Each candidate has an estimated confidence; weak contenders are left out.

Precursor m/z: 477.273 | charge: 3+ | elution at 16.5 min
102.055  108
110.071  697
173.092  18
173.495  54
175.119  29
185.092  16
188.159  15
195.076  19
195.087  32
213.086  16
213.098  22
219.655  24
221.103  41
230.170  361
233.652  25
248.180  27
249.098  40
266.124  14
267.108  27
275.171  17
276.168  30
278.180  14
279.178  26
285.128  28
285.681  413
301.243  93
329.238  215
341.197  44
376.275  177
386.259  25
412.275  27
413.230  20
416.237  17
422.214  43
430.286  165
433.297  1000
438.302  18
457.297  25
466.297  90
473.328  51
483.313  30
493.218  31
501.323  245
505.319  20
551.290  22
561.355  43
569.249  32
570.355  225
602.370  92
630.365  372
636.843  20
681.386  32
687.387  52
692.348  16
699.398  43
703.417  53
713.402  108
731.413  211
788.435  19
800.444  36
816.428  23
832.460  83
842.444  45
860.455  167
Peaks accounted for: immonium E 102.055; immonium H 110.071; internal-TA 173.092; internal-HG 195.087; cleaved tag 230.170; internal-EH-H2O 249.098; internal-EH 267.108; y3++ 285.681; a1 301.243; b1 329.238; y4-H2O++ 341.197; y1 376.275; b2-H2O 412.275; b2 430.286; y2 433.297; a3 473.328; b3-H2O 483.313; b3 501.323; y8++ 551.290; y3 570.355; a4 602.370; b4 630.365; y4-H2O 681.386; y4 699.398; a5 703.417; b5-H2O 713.402; b5 731.413; y5 800.444; a6 832.460; b6-H2O 842.444; b6 860.455
Sequence: [+229.1629]-VTAETEHGK[+229.1629] 99%
Elemental formula: C56[13C]8H106N14[15N]2O20
Explained intensity: 85%
Bonds covered: 8 of 8
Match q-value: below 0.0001

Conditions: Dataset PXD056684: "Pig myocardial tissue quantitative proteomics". The biological source of the sample is Sus scrofa domesticus. Experimental condition: strain: Large White; material: myocardial tissue. Digestion enzyme: trypsin. For these measurements the instrument was Orbitrap Fusion and fragmentation was done by HCD.